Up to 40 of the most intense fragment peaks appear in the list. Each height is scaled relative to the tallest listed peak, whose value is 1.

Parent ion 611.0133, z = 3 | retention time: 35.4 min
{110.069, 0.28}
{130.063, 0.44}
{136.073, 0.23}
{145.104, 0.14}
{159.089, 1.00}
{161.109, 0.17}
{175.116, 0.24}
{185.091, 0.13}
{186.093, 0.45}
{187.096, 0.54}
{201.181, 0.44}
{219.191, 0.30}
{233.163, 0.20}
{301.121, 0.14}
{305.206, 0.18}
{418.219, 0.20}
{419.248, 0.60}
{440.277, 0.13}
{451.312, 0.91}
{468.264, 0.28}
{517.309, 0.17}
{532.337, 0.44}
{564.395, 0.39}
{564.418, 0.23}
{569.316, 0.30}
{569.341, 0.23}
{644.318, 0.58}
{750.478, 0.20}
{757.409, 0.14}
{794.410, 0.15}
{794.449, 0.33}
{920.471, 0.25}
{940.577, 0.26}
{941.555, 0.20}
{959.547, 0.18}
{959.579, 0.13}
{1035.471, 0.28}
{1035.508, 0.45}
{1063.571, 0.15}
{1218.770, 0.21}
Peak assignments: 451.312 = y1 +K[iTRAQ8plex] | 564.395 = y2 +L | 750.478 = y3 +W | 569.316 = b2 +[iTRAQ8plex]-YT | 440.277 = a1 | 136.073 = imm. Y | 159.089 = imm. W | 305.206 = intact tag
Peptide call: [iTRAQ8plex]-YTPQWTWLK[iTRAQ8plex] - high, 99%
Modifications: an iTRAQ 8-plex tag on the N-terminus and an iTRAQ 8-plex tag on K9 | Elemental formula: C75[13C]14H131N19[15N]2O20 | Precursor mass error: -5.9 ppm | Share of listed intensity explained: 27% | Backbone bonds with an ion: 4 of 8 | Neutral mass: 1830.018 Da | Order not shown by the fragments: Y1-T2, P3-T6

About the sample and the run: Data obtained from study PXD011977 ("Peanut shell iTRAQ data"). Origin (species): Arachis hypogaea. The sample: run type: fraction series; material: shell; extract: high-pH reversed-phase peptide fraction; itraq channels: mixed treatment conditions. The proteins underwent trypsin digestion. Instrument | TripleTOF 5600.